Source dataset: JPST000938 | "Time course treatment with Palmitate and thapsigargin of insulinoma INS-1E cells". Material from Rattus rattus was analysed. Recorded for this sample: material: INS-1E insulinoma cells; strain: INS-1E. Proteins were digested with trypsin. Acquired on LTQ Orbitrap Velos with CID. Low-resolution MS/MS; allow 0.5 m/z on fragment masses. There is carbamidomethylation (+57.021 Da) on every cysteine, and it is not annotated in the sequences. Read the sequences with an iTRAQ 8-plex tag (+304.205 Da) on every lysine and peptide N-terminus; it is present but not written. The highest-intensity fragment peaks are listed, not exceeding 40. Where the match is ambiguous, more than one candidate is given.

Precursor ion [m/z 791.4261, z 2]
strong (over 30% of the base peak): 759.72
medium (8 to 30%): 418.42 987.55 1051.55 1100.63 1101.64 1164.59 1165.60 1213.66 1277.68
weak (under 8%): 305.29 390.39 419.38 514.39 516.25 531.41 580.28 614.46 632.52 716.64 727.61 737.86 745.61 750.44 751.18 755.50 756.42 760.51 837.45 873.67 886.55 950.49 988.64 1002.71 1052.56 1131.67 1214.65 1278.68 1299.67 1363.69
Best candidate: IITLQEEM(ox)ER
Posterior probability: 0.99
Close rivals: none
Formula: C60[13C]7H116N17[15N]O23S | Monoisotopic mass: 1580.8387 Da | Precursor error: -0.6 ppm | Share of listed intensity explained: 34% | Cleavages seen: 7 of 9
Peak identities: 580.28: y4 | 837.45: y6 +QE | 950.49: y7 +L | 1051.55: y8 +T | 1164.59: y9 +I | 418.42: b1 +I | 531.41: b2 +I | 632.52: b3 +T | 745.61: b4 +L | 873.67: b5 +Q | 1002.71: b6 +E | 1131.67: b7 +E | 514.39: b2-NH3 | 614.46: b3-H2O | 727.61: b4-H2O | 390.39: a1 | 1052.56: y8 iso1 | 1165.60: y9 iso1